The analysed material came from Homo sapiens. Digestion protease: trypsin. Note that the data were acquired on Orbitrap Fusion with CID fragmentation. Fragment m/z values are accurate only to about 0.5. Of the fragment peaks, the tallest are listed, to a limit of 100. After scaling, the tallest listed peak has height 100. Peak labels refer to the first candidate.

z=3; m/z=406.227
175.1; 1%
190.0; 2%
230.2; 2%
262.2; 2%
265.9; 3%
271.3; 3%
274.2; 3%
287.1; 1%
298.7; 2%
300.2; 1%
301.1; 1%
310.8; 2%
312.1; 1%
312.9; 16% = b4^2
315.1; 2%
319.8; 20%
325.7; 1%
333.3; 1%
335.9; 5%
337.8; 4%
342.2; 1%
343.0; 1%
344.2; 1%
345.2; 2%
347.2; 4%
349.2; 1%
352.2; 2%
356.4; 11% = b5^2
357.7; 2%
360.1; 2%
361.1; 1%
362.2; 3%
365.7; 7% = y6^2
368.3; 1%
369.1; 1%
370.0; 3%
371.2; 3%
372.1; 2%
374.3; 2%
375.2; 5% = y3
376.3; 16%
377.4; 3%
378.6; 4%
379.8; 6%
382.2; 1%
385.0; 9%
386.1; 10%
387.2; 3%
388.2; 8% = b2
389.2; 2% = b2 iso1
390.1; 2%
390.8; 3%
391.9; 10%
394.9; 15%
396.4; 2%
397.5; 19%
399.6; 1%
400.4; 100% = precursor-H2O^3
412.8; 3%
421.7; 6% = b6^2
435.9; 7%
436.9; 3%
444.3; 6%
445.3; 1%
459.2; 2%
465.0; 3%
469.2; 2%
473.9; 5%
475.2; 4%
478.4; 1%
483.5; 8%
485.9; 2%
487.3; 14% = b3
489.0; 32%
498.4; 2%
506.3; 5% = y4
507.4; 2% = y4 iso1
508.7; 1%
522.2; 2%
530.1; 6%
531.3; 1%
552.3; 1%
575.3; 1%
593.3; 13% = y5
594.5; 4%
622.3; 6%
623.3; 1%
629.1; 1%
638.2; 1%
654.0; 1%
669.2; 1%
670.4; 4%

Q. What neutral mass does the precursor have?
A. 1215.659 Da, where the mass equals 3 times (m/z − 1.00728).

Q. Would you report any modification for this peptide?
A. Yes. Modification list: a TMT 6/10/11-plex tag on the N-terminus.

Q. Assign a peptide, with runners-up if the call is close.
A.
  [TMT6plex]-ASVHSMISR, very strong

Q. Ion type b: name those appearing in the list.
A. b2, b3, b4, b5 and b6.

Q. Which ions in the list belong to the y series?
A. y3, y4, y5 and y6.

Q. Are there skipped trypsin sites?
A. Missed sites: 0.